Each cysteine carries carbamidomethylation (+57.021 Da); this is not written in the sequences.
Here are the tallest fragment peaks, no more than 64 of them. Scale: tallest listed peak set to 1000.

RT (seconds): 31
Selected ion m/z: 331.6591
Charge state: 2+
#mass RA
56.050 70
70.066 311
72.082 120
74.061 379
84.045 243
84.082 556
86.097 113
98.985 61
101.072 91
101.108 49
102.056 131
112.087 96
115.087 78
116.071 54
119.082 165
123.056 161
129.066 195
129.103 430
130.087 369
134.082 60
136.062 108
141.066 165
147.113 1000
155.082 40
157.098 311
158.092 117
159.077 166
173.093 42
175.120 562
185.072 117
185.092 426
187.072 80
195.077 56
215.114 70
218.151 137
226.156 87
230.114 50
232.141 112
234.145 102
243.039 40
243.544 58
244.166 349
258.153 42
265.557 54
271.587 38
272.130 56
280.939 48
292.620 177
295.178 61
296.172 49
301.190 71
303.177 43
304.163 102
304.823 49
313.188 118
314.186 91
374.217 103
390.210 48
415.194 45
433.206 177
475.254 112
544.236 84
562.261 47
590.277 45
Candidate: TAGNDGK
ID confidence: toss-up, 50%
Peak identities: a(1) at 74.061, imm K-17 at 84.082, imm K at 101.108, y(1)-18 at 129.103, y(1)-17 at 130.087, y(1) at 147.113, b(2)-18 at 155.082, b(2) at 173.093, b(3) at 230.114, y(6)-18^2 at 272.130, y(4)-18 at 415.194, y(4) at 433.206, y(6)-17 at 544.236

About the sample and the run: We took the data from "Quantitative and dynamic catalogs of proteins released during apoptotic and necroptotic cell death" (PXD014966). The analysed material came from Homo sapiens. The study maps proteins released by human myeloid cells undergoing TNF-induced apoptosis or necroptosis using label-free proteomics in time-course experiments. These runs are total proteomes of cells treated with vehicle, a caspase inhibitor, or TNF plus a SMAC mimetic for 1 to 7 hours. Experimental condition: time: 7 h; method: label-free. Enzyme: trypsin. Precursors were fragmented using HCD.